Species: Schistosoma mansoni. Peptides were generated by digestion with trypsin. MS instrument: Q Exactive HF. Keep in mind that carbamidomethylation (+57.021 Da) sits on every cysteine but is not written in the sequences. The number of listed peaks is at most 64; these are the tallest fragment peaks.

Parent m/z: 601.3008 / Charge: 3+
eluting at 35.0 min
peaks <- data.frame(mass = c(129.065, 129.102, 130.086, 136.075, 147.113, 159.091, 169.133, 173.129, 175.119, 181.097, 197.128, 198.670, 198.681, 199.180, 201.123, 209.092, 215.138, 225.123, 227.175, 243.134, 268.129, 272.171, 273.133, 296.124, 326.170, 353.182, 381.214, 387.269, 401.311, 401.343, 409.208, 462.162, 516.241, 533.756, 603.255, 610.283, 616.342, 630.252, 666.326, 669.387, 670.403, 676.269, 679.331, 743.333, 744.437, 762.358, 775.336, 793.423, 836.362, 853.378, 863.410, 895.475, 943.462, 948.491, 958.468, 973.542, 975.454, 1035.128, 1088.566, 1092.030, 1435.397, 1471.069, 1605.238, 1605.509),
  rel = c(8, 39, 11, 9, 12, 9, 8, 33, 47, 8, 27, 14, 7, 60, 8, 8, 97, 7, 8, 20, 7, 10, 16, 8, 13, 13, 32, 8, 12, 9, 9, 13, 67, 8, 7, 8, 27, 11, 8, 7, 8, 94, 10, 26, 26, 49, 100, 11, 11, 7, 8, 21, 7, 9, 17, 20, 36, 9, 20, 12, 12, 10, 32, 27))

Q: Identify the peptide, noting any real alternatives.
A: {"LLEDDQDTQKNDVIR": "99%"}

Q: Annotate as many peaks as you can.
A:
175.119  y1
199.180  a2
227.175  b2
387.269  y3
616.342  y5
666.326  y11(2+)
744.437  y6
973.542  y8
1088.566  y9
Likely also present: EPSIVCPEDR, charge 2, m/z 601.28; its peaks: y4 516.241, y5 676.269, y6 775.336, y8 975.454